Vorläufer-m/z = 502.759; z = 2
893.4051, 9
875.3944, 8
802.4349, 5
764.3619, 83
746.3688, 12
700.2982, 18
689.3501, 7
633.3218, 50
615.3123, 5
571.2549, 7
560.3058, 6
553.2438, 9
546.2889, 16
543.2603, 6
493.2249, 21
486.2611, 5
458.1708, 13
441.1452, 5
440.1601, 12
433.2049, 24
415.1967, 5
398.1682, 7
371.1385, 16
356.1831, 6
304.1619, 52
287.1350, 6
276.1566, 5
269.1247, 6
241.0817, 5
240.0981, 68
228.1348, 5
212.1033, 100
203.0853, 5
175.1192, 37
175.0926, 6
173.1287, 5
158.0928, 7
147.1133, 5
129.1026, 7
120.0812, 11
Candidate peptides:
#1 MALEDGQLK, probability 80%
Observed mass: 1003.503 Da
Annotated peaks:
mz,ion
129.1026,y1-18
147.1133,y1
175.0926,a2
203.0853,b2
560.3058,y5
689.3501,y6
802.4349,y7

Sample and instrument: organism=Moorella thermoacetica ATCC 39073. Conditions of this sample: strain: ATCC 39073. The protease used was trypsin. The instrument in this experiment was Orbitrap Fusion Lumos; ions were fragmented by HCD.